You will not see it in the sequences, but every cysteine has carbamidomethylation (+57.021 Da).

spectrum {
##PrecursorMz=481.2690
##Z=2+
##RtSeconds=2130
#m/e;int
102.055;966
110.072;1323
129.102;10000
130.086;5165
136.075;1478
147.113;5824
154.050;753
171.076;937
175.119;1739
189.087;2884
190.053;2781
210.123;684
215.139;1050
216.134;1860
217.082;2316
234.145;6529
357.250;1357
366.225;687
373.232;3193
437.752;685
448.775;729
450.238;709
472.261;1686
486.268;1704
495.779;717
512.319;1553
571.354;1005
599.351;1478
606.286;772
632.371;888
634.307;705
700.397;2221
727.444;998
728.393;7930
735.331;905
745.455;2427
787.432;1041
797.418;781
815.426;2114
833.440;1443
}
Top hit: SELRLESK
Posterior probability: 0.99
Monoisotopic mass: 960.5240 Da
Precursor error: -0.6 ppm
Explained intensity: 78%
Protein match: Delta-sarcoglycan (Sgcd, P82347)
Location: 222-229
Residues the ladder does not order: none
Peak annotations: y1 = 147.113, y2 = 234.145, y5 = 632.371, y6 = 745.455, y6++ = 373.232, y7++ = 437.752, b2 = 217.082, b4 = 486.268, b5 = 599.351, b6 = 728.393, b7 = 815.426, y1-H2O = 129.102, y1-NH3 = 130.086, y2-H2O = 216.134, y6-H2O = 727.444, b7-H2O = 797.418, a2 = 189.087, a5 = 571.354, a6 = 700.397, a7 = 787.432, prec-H2O++ = 472.261, int(ELRL) = 512.319, imm E = 102.055

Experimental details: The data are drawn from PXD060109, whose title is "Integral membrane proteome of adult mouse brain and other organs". Derived from Mus musculus. Digestion of the proteins employed trypsin.